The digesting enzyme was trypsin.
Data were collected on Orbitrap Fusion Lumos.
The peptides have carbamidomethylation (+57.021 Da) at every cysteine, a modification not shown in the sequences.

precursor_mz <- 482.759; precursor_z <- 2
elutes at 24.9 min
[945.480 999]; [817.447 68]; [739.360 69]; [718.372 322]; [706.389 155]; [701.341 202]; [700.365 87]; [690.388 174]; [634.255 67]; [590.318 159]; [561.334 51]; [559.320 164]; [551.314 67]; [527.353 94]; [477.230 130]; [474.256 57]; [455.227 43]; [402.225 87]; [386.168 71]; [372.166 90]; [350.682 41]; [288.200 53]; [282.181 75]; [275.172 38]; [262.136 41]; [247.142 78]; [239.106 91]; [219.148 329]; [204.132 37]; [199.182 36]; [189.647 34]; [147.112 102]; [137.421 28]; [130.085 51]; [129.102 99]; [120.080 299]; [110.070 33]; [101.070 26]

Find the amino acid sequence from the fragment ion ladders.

Precursor (2+) at m/z 482.759: neutral mass 963.503 Da.

For the y series, read from the C-terminus and start from water plus a proton (19.018):
y1 147.112: +128.094 = K
y2 262.136: +115.024 = D
y4 477.230: +215.094 = a mass that would fit N + T, or Q + S
y5 590.318: +113.088 = L/I
y6 718.372: +128.054 = Q
y7 817.447: +99.075 = V
Subtract the last y ion from the whole peptide (MH+): 147.06 = F

Combined: FVQL[215.094]DK. These steps give only the mass of each gap. L is written for L/I.

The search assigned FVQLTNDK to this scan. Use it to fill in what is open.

215.094: TN, 215.091 by calculation
Its calculated mass is 963.503 Da, and the precursor gives 963.503.

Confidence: 0.99
Assigned peaks: immonium Q at 101.070, immonium F at 120.080, y1-H2O at 129.102, y1-NH3 at 130.085, y1 at 147.112, a2 at 219.148, b2 at 247.142, y2 at 262.136, y6-H2O^2 at 350.682, y4 at 477.230, y5 at 590.318, y6-H2O at 700.365, y6-NH3 at 701.341, y6 at 718.372, y7 at 817.447